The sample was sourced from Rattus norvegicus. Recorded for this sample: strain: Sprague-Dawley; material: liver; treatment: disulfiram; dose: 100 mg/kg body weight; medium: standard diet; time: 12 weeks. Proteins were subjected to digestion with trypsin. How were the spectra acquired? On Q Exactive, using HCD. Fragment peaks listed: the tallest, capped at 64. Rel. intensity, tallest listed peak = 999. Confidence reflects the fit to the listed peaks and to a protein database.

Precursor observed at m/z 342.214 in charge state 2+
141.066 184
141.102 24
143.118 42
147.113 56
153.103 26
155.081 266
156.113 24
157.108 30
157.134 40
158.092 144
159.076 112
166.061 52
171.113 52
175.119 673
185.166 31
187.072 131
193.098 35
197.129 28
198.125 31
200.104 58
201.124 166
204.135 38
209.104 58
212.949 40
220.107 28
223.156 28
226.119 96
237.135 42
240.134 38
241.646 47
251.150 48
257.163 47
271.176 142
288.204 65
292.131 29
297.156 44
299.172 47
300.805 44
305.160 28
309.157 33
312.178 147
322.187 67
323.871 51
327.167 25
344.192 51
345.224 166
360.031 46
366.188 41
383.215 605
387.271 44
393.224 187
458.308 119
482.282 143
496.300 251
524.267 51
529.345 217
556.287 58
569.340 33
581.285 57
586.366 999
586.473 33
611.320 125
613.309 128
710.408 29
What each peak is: 175.119 = y1; 288.204 = y2; 387.271 = y3; 458.308 = y4; 529.345 = y5; 586.366 = y6; 155.081 = b2; 226.119 = b3; 297.156 = b4; 157.108 = y1-H2O; 158.092 = y1-NH3; 271.176 = y2-NH3; 569.340 = y6-NH3; 198.125 = a3; 143.118 = internal-AV-CO; 171.113 = internal-AV; 200.104 = internal-GAA; 299.172 = internal-GAAV
Hits:
1. PGAAVLR, near certain
Modifications: none | Molecular formula: C30H54N10O8 | Matched intensity: 45% | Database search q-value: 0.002 | Residues the ladder does not order: none